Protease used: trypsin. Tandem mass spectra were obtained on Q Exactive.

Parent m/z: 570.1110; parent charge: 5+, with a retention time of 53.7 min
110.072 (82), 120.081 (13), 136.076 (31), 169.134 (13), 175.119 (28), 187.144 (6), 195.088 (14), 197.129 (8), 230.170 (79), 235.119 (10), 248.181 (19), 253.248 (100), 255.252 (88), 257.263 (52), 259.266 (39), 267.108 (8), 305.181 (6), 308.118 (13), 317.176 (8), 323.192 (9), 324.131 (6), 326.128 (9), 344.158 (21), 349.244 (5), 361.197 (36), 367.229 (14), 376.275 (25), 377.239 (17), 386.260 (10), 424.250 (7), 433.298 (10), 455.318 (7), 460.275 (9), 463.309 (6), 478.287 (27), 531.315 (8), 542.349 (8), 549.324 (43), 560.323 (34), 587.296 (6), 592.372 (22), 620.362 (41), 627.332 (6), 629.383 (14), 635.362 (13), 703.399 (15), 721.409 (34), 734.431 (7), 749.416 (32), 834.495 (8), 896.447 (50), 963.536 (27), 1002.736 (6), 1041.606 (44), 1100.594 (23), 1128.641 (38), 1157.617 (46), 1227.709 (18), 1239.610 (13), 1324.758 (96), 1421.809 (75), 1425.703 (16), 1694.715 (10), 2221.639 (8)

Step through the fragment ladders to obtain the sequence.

From precursor m/z 570.1110 and charge 5+, the neutral mass comes to 2845.519 Da.

From the C-terminus, the y series, with water plus one proton (19.018) as its origin:
y1 175.119: +156.101 = R
y2 361.197: +186.078 = W
y4 587.296: +226.099 = a gap that fits E + P (order open)
y6 1041.606: +454.310 = a gap that fits K(+229.16) + P (order open)
y7 1128.641: +87.035 = S
y8 1227.709: +99.068 = V
y9 1324.758: +97.049 = P
y10 1421.809: +97.051 = P
MH+ exceeds the last y ion by 1424.72, corresponding to unidentified residues

Reading the b ions from the N-terminus, with a proton (1.007) as the start:
b1 377.239: +376.232 = F with the terminal +229.16
b2 478.287: +101.048 = T
b3 549.324: +71.037 = A
b4 620.362: +71.038 = A
b5 721.409: +101.047 = T
b6 834.495: +113.086 = L/I
b7 963.536: +129.041 = E
b8 1100.594: +137.058 = H
b9 1157.617: +57.023 = G

Joining the ladders at b 1157.617 and y 1421.809: 268.11 = a gap that fits H + M (order open)

Result: [TMT6plex]-FTAATLEHG[268.11 Da]PPVS[454.310 Da][226.099 Da]WR, incomplete where a mass is shown. L stands for leucine or isoleucine, which have the same mass.

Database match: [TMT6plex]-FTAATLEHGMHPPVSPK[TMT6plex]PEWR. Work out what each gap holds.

MH weighs 268.099, for the gap of 268.11.
PK[TMT6plex] weighs 454.311, for the gap of 454.310.
PE weighs 226.095, for the gap of 226.099.
The whole peptide comes to 2845.510 Da, against 2845.519 measured.

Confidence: 99%
Fragment assignments:
mz,ion
110.072,immonium H
120.081,immonium F
169.134,internal PV-CO
175.119,y1
195.088,internal HG
197.129,internal PV
230.170,cleaved tag
235.119,internal HP
267.108,internal EH
324.131,internal EHG
326.128,internal HGM
349.244,a1
361.197,y2
377.239,b1
455.318,internal PK[TMT6plex]
460.275,b2-H2O
478.287,b2
531.315,b3-H2O
542.349,internal SPK[TMT6plex]
549.324,b3
587.296,y4
620.362,b4
703.399,b5-H2O
721.409,b5
834.495,b6
963.536,b7
1041.606,y6
1100.594,b8
1128.641,y7
1157.617,b9
1227.709,y8
1324.758,y9
1421.809,y10